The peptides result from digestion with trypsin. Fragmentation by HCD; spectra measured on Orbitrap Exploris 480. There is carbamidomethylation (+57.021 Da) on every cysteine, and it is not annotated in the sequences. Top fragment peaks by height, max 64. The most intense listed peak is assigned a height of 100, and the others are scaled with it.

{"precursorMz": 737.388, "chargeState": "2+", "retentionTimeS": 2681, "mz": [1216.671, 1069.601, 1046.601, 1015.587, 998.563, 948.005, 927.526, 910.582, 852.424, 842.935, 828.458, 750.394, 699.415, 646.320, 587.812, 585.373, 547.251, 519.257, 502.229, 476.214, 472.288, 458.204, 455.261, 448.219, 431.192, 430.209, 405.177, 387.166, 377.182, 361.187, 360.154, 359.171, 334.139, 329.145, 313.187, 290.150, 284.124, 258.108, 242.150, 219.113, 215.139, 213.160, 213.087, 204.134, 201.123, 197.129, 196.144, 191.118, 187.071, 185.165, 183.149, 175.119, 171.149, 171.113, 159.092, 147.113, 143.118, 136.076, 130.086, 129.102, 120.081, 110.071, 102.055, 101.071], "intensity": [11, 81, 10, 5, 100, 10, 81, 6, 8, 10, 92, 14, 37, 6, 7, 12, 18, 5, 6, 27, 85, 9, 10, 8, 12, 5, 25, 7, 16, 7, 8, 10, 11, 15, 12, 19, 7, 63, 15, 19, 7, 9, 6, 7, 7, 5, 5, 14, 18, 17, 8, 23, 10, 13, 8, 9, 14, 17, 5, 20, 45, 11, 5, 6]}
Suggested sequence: ADAFAAVENIPSIR
Match probability: 99%
Modified residues: none
Chemical formula: C65H104N18O21
Neutral mass: 1472.761 Da
Assignments:
102.055 imm. E
120.081 imm. F
143.118 int AV-CO
171.113 int AV
175.119 y1+
187.071 b2+
191.118 int AF-CO
201.123 int SI
219.113 int AF
242.150 int AAV
258.108 b3+
290.150 int AFA
334.139 int DAF
361.187 int AFAA
377.182 a4+
387.166 b4-H2O+
405.177 b4+
448.219 a5+
455.261 y4-NH3+
458.204 b5-H2O+
472.288 y4+
476.214 b5+
519.257 a6+
547.251 b6+
585.373 y5+
646.320 b7+
699.415 y6+
828.458 y7+
927.526 y8+
998.563 y9+
1069.601 y10+
1216.671 y11+